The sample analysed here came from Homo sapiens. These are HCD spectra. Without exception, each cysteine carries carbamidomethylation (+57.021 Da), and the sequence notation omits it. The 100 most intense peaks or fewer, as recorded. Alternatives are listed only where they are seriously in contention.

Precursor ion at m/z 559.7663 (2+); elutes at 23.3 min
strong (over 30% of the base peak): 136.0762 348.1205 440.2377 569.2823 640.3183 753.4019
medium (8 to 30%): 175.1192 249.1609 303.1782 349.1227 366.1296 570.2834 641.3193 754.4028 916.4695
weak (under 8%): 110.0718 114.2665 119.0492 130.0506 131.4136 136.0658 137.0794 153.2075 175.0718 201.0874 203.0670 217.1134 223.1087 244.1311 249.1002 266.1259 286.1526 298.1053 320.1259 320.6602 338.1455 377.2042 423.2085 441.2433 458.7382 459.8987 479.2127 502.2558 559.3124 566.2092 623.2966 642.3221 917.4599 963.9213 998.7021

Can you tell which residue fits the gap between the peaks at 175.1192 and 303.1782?
The spacing comes out at 128.0590. That corresponds to glutamine (Q), residue mass 128.0586.

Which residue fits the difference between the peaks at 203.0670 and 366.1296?
The difference is 163.0626, which corresponds to tyrosine (Y), residue mass 163.0633.

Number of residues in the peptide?
The peptide has 9 residues.

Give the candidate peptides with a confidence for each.
DSYLAEHQR, 0.99

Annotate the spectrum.
110.0718 [imm H] | 136.0762 [imm Y] | 137.0794 [imm Y M+1] | 175.0718 [a2] | 175.1192 [y1] | 201.0874 [int AE] | 203.0670 [b2] | 266.1259 [int HQ] | 286.1526 [y2-NH3] | 303.1782 [y2] | 320.6602 [y5^2] | 338.1455 [int AEH] | 348.1205 [b3-H2O] | 349.1227 [b3-H2O M+1] | 366.1296 [b3] | 377.2042 [y6^2] | 423.2085 [y3-NH3] | 440.2377 [y3] | 441.2433 [y3 M+1] | 458.7382 [y7^2] | 479.2127 [b4] | 502.2558 [y8^2] | 569.2823 [y4] | 570.2834 [y4 M+1] | 623.2966 [y5-NH3] | 640.3183 [y5] | 641.3193 [y5 M+1] | 642.3221 [y5 M+2] | 753.4019 [y6] | 754.4028 [y6 M+1] | 916.4695 [y7]